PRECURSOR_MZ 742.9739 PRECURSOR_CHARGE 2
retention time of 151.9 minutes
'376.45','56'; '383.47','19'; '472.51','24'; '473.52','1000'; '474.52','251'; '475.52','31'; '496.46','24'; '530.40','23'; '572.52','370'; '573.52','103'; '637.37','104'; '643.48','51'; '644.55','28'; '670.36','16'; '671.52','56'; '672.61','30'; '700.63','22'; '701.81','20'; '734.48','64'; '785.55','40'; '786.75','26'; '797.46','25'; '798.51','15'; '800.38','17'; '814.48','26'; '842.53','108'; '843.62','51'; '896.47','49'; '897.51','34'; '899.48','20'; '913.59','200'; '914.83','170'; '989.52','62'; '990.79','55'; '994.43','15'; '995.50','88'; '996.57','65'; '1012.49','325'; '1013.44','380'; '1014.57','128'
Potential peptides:
- IVIGLFGNVVPK[TMT6plex], probability 0.99
Modified residues: a TMT 6/10/11-plex tag on K12 | Elemental formula: C69[13C]4H122N15[15N]O16 | Theoretical neutral mass: 1483.9329 Da | Source protein: Peptidyl-prolyl cis-trans isomerase C (Ppic, P30412) | Residues: 54-65 | Taxon: Mus musculus | Order taken from the database: I1-V2, I3-L5
Peaks accounted for: y1 = 376.45, y2 = 473.52, y2 isotope = 474.52, b5 = 496.46, y3 = 572.52, y3 isotope = 573.52, y10++ = 637.37, b6 = 643.48, b6 isotope = 644.55, y4 = 671.52, y4 isotope = 672.61, b7 = 700.63, y5 = 785.55, b8-NH3 = 797.46, b8-NH3 isotope = 798.51, b8 = 814.48, y6 = 842.53, y6 isotope = 843.62, b9-NH3 = 896.47, b9-NH3 isotope = 897.51, b9 = 913.59, y7 = 989.52, b10-NH3 = 995.50, b10-NH3 isotope = 996.57, b10 = 1012.49

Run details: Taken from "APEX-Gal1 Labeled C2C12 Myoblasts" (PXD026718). The sample material stems from Mus musculus. The study looks for cell-surface interaction partners of the glycan binding protein galectin-1 in mouse myoblasts, since these interactions influence myogenic differentiation. A proximity labeling (APEX) galectin-1 construct biotinylated nearby proteins, which were enriched on streptavidin and quantified by TMT-multiplexed LC-MS/MS. Sample conditions: strain: C2C12; material: myoblast cells; treatment: APEX-galectin-1 proximity labeling; extract: streptavidin enrichment of biotinylated proteins. Peptides were produced with trypsin as the protease. Mass spectrometer: Orbitrap Fusion. Fragmentation method: CID. Fragment masses are of low resolution, good to about 0.5 m/z.